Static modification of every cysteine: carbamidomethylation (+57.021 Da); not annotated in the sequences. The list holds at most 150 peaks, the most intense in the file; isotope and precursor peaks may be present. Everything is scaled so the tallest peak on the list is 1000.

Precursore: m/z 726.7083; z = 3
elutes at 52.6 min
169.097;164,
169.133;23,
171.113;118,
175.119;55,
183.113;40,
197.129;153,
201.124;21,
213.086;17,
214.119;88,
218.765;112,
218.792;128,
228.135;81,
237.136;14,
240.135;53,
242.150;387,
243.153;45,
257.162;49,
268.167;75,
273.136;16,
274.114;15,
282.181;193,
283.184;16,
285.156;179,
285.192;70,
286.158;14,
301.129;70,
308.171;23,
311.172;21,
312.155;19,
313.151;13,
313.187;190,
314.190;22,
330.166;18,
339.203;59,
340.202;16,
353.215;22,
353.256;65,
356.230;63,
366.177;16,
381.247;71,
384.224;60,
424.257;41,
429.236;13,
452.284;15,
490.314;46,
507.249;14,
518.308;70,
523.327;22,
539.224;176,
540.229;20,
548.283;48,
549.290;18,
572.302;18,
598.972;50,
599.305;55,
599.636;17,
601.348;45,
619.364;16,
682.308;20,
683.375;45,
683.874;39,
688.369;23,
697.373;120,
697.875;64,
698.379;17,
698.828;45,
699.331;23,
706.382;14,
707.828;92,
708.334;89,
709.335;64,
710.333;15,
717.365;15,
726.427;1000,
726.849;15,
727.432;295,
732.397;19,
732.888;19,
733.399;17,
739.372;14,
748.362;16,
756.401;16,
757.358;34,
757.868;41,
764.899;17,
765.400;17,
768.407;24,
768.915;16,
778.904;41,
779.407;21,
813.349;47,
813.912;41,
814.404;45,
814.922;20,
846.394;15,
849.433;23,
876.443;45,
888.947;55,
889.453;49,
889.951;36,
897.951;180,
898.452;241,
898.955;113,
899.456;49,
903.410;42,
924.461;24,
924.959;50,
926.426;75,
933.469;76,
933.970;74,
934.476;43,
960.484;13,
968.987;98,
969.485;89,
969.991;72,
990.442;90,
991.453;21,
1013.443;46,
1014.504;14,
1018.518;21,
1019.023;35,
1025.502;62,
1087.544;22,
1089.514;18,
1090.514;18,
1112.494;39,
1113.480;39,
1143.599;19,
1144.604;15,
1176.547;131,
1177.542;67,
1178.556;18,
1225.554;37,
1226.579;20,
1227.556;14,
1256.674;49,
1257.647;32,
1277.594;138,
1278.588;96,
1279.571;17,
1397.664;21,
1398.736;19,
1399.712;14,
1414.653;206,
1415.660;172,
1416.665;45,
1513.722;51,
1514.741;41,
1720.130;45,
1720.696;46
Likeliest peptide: AAVAAPALVHTSVSGHGIHYGY (99%)
Chemical formula: C99H148N28O28
Theoretical neutral mass: 2177.1018 Da
Explained intensity: 47%
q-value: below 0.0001
Neutral mass: 2177.103 Da
Residues whose order the peaks leave open: H16-I18, H19-Y22
Fragment ions: 242.15 b3; 898.45 y17^2+ 13C; 1414.65 y13; 282.18 internal-PAL; 313.19 b4; 897.95 y17^2+; 539.22 y4; 1415.66 y13 13C; 1277.59 y12; 1176.55 y11; 898.96 y17^2+ 13C2; 968.99 y19^2+; 1278.59 y12 13C; 707.83 y13^2+; 990.44 y9; 708.33 y13^2+ 13C; 969.49 y19^2+ 13C; 933.47 y18^2+; 933.97 y18^2+ 13C; 969.99 y19^2+ 13C2; 381.25 internal-PALV; 518.31 internal-PALVH; 285.19 a4; 1177.54 y11 13C; 356.23 a5; 384.22 b5; 339.20 internal-VAAP; 888.95 y17-18^2+; 240.14 internal-AAP; 1513.72 y14; 924.96 y18-18^2+ 13C; 899.46 y17^2+ 13C3; 889.45 y17-18^2+ 13C; 698.83 y13-18^2+; 1416.67 y13 13C2; 243.15 b3 13C; 934.48 y18^2+ 13C2; 903.41 y8; 813.91 y15^2+; 889.95 y17-18^2+ 13C2; 1019.02 y20^2+ 13C; 757.36 y14^2+; 924.46 y18-18^2+; 699.33 y13-18^2+ 13C; 308.17 internal-HGI; 849.43 y16^2+; 314.19 b4 13C; 991.45 y9 13C; 1018.52 y20^2+; 311.17 internal-AAPA; 540.23 y4 13C; 1090.51 y10 13C; 1089.51 y10; 283.18 internal-PAL 13C; 748.36 y14-18^2+; 846.39 y7

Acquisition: The sample under study is from Drosophila melanogaster. The protein sample was treated with trypsin for digestion. Acquired on Q Exactive HF with HCD.